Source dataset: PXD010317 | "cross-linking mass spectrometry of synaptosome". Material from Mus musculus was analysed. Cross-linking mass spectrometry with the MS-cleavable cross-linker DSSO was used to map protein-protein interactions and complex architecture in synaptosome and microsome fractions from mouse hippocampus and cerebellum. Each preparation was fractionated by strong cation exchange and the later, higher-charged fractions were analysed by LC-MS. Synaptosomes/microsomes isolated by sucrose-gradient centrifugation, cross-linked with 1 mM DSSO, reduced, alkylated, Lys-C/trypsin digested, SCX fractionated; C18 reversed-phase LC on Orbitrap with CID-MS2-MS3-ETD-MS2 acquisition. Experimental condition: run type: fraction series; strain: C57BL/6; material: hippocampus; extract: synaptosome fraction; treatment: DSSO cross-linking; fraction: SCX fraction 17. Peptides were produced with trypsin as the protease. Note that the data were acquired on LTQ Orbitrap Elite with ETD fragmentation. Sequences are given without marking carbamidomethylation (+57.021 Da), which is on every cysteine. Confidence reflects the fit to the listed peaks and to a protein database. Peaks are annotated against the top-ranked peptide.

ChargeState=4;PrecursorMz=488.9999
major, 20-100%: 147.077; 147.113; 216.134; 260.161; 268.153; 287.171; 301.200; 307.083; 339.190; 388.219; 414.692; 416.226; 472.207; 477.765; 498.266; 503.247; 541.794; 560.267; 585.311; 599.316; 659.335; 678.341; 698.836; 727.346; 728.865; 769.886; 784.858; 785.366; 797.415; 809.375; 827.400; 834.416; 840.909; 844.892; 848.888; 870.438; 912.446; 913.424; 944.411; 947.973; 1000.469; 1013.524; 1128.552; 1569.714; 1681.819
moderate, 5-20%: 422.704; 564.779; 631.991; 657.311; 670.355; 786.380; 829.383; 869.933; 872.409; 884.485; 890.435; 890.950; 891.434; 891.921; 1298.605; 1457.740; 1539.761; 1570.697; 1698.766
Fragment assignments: 147.113 y_1, 301.200 z_3, 416.226 z_4, 477.765 z_8^2+, 541.794 z_9^2+, 585.311 z_10^2+, 678.341 z_12^2+, 728.865 z_13^2+, 834.416 z_16^2+, 869.933 z_17^2+, 216.134 c_2, 287.171 c_3, 498.266 c_6, 599.316 c_7, 670.355 c_8, 872.409 c_10, 1000.469 c_11, 769.886 c_15^2+, 827.400 c_16^2+, 912.446 c_18^2+, 1457.740 z_13+H, 870.438 z_17^2+ M+1
Best candidate: TPAGPGTADSQRPREDAVK - confident
Modified residues: none; Molecular formula: C80H133N27O30; Calculated mass: 1951.9712 Da; Precursor error: -0.3 ppm; Explained intensity: 36%; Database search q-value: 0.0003; From protein: Protein TANC1 (Tanc1, Q0VGY8); Position in protein: 475-493; Organism: Mus musculus; Measured neutral mass: 1951.970 Da